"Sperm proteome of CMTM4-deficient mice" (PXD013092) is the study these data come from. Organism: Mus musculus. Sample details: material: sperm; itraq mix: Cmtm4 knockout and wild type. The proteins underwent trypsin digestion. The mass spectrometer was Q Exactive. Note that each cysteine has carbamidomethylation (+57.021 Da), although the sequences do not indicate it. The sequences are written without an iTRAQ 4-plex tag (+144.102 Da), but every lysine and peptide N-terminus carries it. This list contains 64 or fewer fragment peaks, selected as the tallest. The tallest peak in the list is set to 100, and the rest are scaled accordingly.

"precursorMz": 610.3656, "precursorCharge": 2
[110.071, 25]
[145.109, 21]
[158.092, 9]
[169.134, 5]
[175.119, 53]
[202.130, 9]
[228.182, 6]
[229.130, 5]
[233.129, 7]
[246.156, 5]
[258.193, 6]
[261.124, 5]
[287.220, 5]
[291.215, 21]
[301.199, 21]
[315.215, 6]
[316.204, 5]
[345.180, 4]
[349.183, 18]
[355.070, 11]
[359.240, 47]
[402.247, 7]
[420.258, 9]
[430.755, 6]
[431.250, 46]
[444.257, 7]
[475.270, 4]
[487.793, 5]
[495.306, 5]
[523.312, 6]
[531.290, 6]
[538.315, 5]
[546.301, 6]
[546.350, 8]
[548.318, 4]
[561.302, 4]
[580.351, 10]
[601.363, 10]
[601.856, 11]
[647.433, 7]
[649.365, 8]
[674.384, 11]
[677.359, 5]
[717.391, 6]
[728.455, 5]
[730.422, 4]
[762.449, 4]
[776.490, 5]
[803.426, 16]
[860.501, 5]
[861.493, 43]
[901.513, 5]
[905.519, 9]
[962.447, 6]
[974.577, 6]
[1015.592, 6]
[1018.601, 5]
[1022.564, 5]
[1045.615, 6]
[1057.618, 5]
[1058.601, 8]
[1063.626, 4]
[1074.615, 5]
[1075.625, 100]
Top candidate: KELSDIAR
Certainty: 95%
Lower-ranked matches: KELSDLAR (prob. 5%)
Mass alone cannot separate the I and L versions.
Theoretical neutral mass: 1218.7176 Da
Precursor error: -0.8 ppm
Intensity explained: 43%
Order taken from the database: S4-D5
Fragment assignments for the first candidate:
[110.071, 25] "unknown"
[145.109, 21] "cleaved tag"
[158.092, 9] "y1-NH3"
[169.134, 5] "unknown"
[175.119, 53] "y1"
[202.130, 9] "unknown"
[228.182, 6] "unknown"
[229.130, 5] "y2-NH3"
[233.129, 7] "unknown"
[246.156, 5] "y2"
[258.193, 6] "unknown"
[261.124, 5] "unknown"
[287.220, 5] "unknown"
[291.215, 21] "unknown"
[301.199, 21] "unknown"
[315.215, 6] "unknown"
[316.204, 5] "unknown"
[345.180, 4] "unknown"
[349.183, 18] "unknown"
[355.070, 11] "unknown"
[359.240, 47] "y3"
[402.247, 7] "unknown"
[420.258, 9] "unknown"
[430.755, 6] "unknown"
[431.250, 46] "b5++"
[444.257, 7] "unknown"
[475.270, 4] "unknown"
[487.793, 5] "b6++"
[495.306, 5] "unknown"
[523.312, 6] "b7++"
[531.290, 6] "unknown"
[538.315, 5] "unknown"
[546.301, 6] "unknown"
[546.350, 8] "b2"
[548.318, 4] "unknown"
[561.302, 4] "y5"
[580.351, 10] "unknown"
[601.363, 10] "parent-H2O++"
[601.856, 11] "parent-NH3++"
[647.433, 7] "unknown"
[649.365, 8] "unknown"
[674.384, 11] "y6"
[677.359, 5] "unknown"
[717.391, 6] "unknown"
[728.455, 5] "b4-H2O"
[730.422, 4] "unknown"
[762.449, 4] "unknown"
[776.490, 5] "unknown"
[803.426, 16] "y7"
[860.501, 5] "unknown"
[861.493, 43] "b5"
[901.513, 5] "unknown"
[905.519, 9] "unknown"
[962.447, 6] "unknown"
[974.577, 6] "b6"
[1015.592, 6] "unknown"
[1018.601, 5] "unknown"
[1022.564, 5] "unknown"
[1045.615, 6] "b7"
[1057.618, 5] "unknown"
[1058.601, 8] "unknown"
[1063.626, 4] "unknown"
[1074.615, 5] "unknown"
[1075.625, 100] "unknown"